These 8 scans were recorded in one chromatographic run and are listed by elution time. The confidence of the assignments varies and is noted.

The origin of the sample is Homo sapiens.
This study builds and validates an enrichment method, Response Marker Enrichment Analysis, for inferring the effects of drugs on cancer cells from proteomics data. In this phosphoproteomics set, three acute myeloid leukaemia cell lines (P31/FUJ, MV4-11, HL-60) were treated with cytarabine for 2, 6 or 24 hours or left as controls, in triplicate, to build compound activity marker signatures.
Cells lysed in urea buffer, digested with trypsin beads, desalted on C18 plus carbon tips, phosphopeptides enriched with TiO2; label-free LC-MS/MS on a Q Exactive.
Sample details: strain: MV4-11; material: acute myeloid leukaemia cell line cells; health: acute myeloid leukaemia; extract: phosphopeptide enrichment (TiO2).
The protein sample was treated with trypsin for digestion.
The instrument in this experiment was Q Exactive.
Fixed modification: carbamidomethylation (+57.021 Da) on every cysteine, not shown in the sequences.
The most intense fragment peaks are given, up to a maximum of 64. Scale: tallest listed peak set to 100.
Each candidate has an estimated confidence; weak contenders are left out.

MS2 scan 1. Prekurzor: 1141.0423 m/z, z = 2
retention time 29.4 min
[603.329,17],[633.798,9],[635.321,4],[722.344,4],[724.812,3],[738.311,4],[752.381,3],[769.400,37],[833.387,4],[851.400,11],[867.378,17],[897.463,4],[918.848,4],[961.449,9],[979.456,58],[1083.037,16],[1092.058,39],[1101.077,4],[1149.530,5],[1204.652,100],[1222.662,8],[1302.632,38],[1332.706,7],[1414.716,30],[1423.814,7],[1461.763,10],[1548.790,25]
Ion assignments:
- 603.329: y5
- 867.378: y7
- 1302.632: y11
- 635.321: b5
- 722.344: b6
- 851.400: b7
- 979.456: b8
- 1414.716: b12
- 769.400: y7-H3PO4
- 897.463: y8-H3PO4
- 1204.652: y11-H3PO4
- 1332.706: y12-H3PO4
- 1461.763: y13-H3PO4
- 1548.790: y14-H3PO4
- 833.387: b7-H2O
- 961.449: b8-H2O
- 1092.058: prec-H3PO4^2+
Ranked matches:
* LQQQHSEQPPLQPS[Phospho]PVMTR, strong

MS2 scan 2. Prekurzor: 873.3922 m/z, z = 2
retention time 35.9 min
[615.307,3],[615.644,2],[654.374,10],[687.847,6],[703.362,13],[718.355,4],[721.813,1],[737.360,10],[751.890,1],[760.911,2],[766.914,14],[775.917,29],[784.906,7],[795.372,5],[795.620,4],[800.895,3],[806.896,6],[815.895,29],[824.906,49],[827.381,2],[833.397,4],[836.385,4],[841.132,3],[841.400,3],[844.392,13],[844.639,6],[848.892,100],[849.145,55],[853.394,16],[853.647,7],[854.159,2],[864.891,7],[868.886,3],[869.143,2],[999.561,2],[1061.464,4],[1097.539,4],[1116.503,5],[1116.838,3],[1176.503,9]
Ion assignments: nothing assigned
Ranked matches: none found

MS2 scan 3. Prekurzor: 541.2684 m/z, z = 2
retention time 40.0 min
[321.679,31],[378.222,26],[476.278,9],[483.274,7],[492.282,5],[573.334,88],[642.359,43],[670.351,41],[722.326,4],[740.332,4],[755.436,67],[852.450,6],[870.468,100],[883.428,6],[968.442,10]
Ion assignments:
- 476.278: y4
- 573.334: y5
- 740.332: y6
- 968.442: y8
- 642.359: y6-H3PO4
- 722.326: y6-H2O
- 321.679: y6-H3PO4^2+
- 755.436: y7-H3PO4
- 378.222: y7-H3PO4^2+
- 870.468: y8-H3PO4
- 492.282: prec-H3PO4^2+
Ranked matches:
* IDIS[Phospho]PSTLR, very strong

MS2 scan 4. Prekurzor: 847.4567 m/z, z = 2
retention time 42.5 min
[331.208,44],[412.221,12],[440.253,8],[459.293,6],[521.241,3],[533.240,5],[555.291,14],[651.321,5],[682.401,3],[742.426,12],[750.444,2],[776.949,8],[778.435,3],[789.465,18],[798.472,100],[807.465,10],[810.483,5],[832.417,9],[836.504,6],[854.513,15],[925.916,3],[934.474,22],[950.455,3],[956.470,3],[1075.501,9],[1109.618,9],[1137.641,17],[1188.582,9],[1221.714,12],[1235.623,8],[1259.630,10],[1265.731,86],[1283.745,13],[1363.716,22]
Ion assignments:
- 459.293: y4
- 742.426: y6
- 651.321: b5
- 1235.623: b10
- 1363.716: b11
- 854.513: b8-H3PO4
- 934.474: b8-H2O
- 1137.641: b10-H3PO4
- 1265.731: b11-H3PO4
- 798.472: prec-H3PO4^2+
Ranked matches:
* RTS[Phospho]IISLTPWKPSK, moderate
* RT[Phospho]SIISLTPWKPSK, very weak

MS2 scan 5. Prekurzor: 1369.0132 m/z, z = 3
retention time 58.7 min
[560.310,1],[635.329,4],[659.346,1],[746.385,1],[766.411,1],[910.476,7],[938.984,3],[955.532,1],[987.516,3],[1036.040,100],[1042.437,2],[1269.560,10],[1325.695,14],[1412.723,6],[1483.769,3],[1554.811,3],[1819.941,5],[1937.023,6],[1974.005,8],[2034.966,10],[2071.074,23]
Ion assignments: nothing assigned
Ranked matches: no peptide assigned

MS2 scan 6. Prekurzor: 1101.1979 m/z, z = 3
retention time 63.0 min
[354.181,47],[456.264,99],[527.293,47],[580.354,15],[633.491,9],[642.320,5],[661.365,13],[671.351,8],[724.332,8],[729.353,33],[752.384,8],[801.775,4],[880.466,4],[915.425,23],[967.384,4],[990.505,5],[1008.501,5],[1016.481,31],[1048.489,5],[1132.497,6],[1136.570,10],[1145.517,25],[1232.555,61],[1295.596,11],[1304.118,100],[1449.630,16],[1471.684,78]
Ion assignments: nothing assigned
Ranked matches: no confident match

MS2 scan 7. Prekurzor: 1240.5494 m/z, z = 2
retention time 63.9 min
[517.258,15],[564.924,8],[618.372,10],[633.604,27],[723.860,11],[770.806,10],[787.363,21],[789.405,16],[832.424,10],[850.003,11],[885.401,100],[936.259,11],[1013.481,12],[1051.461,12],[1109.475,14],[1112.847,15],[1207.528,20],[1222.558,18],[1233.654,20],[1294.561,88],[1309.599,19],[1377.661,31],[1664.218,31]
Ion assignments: nothing assigned
Ranked matches: unidentified

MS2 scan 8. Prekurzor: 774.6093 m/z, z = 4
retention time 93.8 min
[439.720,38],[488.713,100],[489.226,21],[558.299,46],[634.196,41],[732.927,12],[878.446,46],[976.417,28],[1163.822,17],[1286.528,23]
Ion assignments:
- 558.299: y6
- 976.417: y10
- 488.713: y10^2+
- 878.446: y10-H3PO4
- 439.720: y10-H3PO4^2+
Ranked matches:
* [Acetyl]-AAAITDMADLEELSRLS[Phospho]PLPPGS[Phospho]PGSAAR, very weak
* [Acetyl]-AAAIT[Phospho]DMADLEELSRLSPLPPGS[Phospho]PGSAAR, very weak
* [Acetyl]-AAAITDMADLEELS[Phospho]RLSPLPPGS[Phospho]PGSAAR, very weak